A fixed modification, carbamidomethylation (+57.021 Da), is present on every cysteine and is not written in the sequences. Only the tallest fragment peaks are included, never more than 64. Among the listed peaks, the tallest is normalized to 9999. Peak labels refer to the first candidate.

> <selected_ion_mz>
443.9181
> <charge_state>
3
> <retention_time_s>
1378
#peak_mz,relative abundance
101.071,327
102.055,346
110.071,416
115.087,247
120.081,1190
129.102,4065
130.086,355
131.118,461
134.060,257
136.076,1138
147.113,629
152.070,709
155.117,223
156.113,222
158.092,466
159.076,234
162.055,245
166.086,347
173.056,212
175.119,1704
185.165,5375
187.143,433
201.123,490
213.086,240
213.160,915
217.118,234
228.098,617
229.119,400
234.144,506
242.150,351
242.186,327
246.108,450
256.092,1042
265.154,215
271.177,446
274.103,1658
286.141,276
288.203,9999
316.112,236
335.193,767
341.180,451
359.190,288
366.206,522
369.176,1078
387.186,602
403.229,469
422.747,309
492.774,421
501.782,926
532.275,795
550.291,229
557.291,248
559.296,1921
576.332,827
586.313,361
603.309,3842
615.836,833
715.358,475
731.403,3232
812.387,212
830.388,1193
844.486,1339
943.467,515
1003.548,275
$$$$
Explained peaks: 175.119: y1, 288.203: y2, 403.229: y3, 532.275: y4, 603.309: y5, 731.403: y6, 366.206: y6++, 844.486: y7, 422.747: y7++, 501.782: y9++, 559.296: y10++, 615.836: y11++, 213.160: b2, 158.092: y1-NH3, 271.177: y2-NH3, 492.774: y9-H2O++, 550.291: y10-H2O++, 185.165: a2, 159.076: int GT, 173.056: int DG, 201.123: int LD-CO, 229.119: int LD, 242.186: int LK, 256.092: int DGT-H2O, 274.103: int DGT, 286.141: int LDG, 316.112: int AED, 387.186: int LDGT, 102.055: immonium E
Likeliest peptide: VLDGTLKAEDLR (confident, 99%)
Modifications: none
Formula: C57H100N16O20
Theoretical neutral mass: 1328.7300 Da
Precursor error: +1.9 ppm
Intensity explained: 66%
Cleavages seen: 10 of 11
Taxon: Pseudoramibacter alactolyticus
Order not fixed by the main ion series: G4-T5

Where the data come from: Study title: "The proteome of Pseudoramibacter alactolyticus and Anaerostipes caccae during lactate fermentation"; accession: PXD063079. The study covers Anaerostipes caccae and Pseudoramibacter alactolyticus. Experimental condition: material: cells; time: mid-exponential phase. Proteolysis was carried out with trypsin. Note that the data were acquired on Q Exactive with HCD fragmentation.